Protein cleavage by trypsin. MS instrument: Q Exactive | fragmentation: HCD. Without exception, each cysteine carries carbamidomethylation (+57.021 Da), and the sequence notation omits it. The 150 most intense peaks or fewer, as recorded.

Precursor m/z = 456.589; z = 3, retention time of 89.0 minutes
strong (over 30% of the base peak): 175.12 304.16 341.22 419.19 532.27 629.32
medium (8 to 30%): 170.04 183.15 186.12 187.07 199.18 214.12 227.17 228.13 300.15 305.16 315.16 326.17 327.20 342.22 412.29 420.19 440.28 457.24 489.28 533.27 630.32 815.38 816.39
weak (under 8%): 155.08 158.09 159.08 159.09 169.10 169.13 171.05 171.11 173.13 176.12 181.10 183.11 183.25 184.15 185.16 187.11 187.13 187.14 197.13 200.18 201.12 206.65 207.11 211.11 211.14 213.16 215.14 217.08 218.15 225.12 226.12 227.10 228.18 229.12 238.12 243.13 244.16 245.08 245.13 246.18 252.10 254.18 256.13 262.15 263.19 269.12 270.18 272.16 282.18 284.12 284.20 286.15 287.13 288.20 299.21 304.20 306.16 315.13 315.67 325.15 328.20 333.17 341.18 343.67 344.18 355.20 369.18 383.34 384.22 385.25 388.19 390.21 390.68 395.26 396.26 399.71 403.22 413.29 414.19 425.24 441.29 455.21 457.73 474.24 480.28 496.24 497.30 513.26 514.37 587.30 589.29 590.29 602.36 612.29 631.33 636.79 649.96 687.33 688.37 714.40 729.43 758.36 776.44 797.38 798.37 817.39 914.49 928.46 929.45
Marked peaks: none
Peptide call: unidentified